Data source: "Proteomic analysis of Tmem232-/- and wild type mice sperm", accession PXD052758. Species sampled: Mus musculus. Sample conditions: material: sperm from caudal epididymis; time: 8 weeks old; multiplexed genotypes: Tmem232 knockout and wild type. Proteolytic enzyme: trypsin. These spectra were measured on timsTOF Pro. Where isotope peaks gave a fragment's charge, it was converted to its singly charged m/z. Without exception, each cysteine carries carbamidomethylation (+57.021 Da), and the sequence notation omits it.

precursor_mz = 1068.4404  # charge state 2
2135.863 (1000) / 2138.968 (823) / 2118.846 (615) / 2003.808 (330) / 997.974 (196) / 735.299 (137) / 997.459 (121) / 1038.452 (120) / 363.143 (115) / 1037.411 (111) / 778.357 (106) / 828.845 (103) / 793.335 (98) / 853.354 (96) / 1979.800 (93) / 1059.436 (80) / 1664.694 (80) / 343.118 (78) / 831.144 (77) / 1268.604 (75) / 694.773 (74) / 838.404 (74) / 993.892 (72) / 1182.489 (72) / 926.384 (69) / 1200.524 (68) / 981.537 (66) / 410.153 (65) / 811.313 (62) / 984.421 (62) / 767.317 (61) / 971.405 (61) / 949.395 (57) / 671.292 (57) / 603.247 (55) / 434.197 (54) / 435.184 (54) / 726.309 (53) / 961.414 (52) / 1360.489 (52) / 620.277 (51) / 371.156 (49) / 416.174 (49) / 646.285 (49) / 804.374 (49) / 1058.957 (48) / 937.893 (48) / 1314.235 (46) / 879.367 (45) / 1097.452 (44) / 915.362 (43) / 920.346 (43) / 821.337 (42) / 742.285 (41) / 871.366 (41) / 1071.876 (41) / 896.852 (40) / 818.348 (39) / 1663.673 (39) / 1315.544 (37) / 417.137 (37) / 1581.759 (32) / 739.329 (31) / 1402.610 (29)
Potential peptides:
1. ASQADFNSDYSGDKSEATEN | 90%
Modified residues: none | Formula: C86H126N24O40 | Calculated mass: 2134.8563 Da | Error: +4.6 ppm | Intensity explained: 33% | Bonds covered: 7 of 19 | From protein: Izumo sperm-egg fusion protein 1 (Izumo1, Q9D9J7) | Residues: 378-397 | Measured neutral mass: 2134.866 Da
Assignments:
y4-H2O: 416.174
b6-NH3: 603.247
b6: 620.277
b14-NH3²⁺: 735.299
y7: 778.357
b8: 821.337
b18²⁺: 937.893
b19-NH3²⁺: 993.892
parent-H2O²⁺: 1059.436
y11-H2O: 1182.489
y11: 1200.524
y12: 1315.544
y15: 1663.673
b19: 2003.808
parent: 2135.863